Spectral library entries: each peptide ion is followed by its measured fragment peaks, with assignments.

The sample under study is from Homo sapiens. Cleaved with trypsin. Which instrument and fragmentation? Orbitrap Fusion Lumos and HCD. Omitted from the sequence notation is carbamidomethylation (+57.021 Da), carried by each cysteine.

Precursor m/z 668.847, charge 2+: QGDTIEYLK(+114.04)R
-----
m/z: 168.08; Int: 42 [b(2)-H2O],
m/z: 175.12; Int: 123 [y(1)],
m/z: 178.22; Int: 120,
m/z: 186.09; Int: 50 [b(2)],
m/z: 187.14; Int: 32,
m/z: 217.08; Int: 34 [int(DT)],
m/z: 243.13; Int: 34 [int(IE)],
m/z: 283.10; Int: 87 [b(3)-H2O],
m/z: 284.09; Int: 59 [b(3)-NH3],
m/z: 301.11; Int: 55 [b(3)],
m/z: 339.13; Int: 30,
m/z: 341.11; Int: 40,
m/z: 357.14; Int: 54,
m/z: 367.12; Int: 148,
m/z: 384.15; Int: 73 [b(4)-H2O],
m/z: 385.13; Int: 269 [b(4)-NH3],
m/z: 417.26; Int: 119 [y(2)],
m/z: 445.24; Int: 41,
m/z: 452.21; Int: 124,
m/z: 453.21; Int: 47,
m/z: 470.22; Int: 61,
m/z: 480.21; Int: 92,
m/z: 497.23; Int: 50 [b(5)-H2O],
m/z: 498.22; Int: 86 [b(5)-NH3],
m/z: 530.34; Int: 177 [y(3)],
m/z: 603.31; Int: 35,
m/z: 627.26; Int: 45 [b(6)-NH3],
m/z: 650.83; Int: 52,
m/z: 651.33; Int: 70,
m/z: 659.84; Int: 828 [p-H2O++],
m/z: 693.40; Int: 461 [y(4)],
m/z: 802.47; Int: 43,
m/z: 804.44; Int: 88 [y(5)-H2O],
m/z: 822.45; Int: 999 [y(5)],
m/z: 850.47; Int: 36,
m/z: 935.53; Int: 267 [y(6)],
m/z: 964.52; Int: 37,
m/z: 1036.58; Int: 174 [y(7)],
m/z: 1151.61; Int: 137 [y(8)],
m/z: 1208.62; Int: 76 [y(9)]
-----
ID confidence: high, 99%

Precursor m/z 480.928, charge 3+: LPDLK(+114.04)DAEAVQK
-----
m/z: 129.10; Int: 538 [y(1)-H2O],
m/z: 130.09; Int: 201 [y(1)-NH3],
m/z: 133.04; Int: 369,
m/z: 136.08; Int: 199,
m/z: 141.10; Int: 347,
m/z: 147.11; Int: 360 [y(1)],
m/z: 178.22; Int: 723,
m/z: 183.15; Int: 203 [a(2)],
m/z: 201.12; Int: 208,
m/z: 213.09; Int: 356,
m/z: 215.14; Int: 202,
m/z: 227.07; Int: 285,
m/z: 235.12; Int: 195,
m/z: 240.13; Int: 212,
m/z: 257.16; Int: 320 [y(2)-H2O],
m/z: 258.15; Int: 362 [y(2)-NH3],
m/z: 275.17; Int: 401 [y(2)],
m/z: 312.18; Int: 472,
m/z: 326.17; Int: 285 [b(3)],
m/z: 352.20; Int: 481,
m/z: 389.25; Int: 251,
m/z: 396.23; Int: 565,
m/z: 424.22; Int: 181,
m/z: 445.28; Int: 572 [y(4)],
m/z: 526.31; Int: 251,
m/z: 562.33; Int: 287,
m/z: 566.77; Int: 244,
m/z: 574.32; Int: 271 [y(5)],
m/z: 607.33; Int: 205,
m/z: 623.36; Int: 999,
m/z: 624.36; Int: 440,
m/z: 636.34; Int: 222,
m/z: 645.35; Int: 346 [y(6)],
m/z: 655.34; Int: 185 [y(11)-H2O++],
m/z: 664.35; Int: 537 [y(11)++],
m/z: 675.42; Int: 467,
m/z: 760.38; Int: 498 [y(7)],
m/z: 791.45; Int: 324,
m/z: 804.47; Int: 190,
m/z: 976.51; Int: 246
-----
ID confidence: high, 99%

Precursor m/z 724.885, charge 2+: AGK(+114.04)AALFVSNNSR
-----
m/z: 173.76; Int: 76,
m/z: 175.12; Int: 70 [y(1)],
m/z: 178.21; Int: 999,
m/z: 178.79; Int: 75,
m/z: 248.18; Int: 71,
m/z: 352.67; Int: 78,
m/z: 371.20; Int: 279 [b(3)],
m/z: 442.24; Int: 105 [b(4)],
m/z: 487.73; Int: 101,
m/z: 577.27; Int: 165 [y(5)],
m/z: 578.28; Int: 91,
m/z: 626.36; Int: 111 [b(6)],
m/z: 638.90; Int: 322,
m/z: 676.34; Int: 211 [y(6)],
m/z: 823.41; Int: 388 [y(7)],
m/z: 936.49; Int: 261 [y(8)],
m/z: 1007.52; Int: 288 [y(9)],
m/z: 1063.66; Int: 89,
m/z: 1078.56; Int: 335 [y(10)],
m/z: 1108.53; Int: 93
-----
ID confidence: high, 99%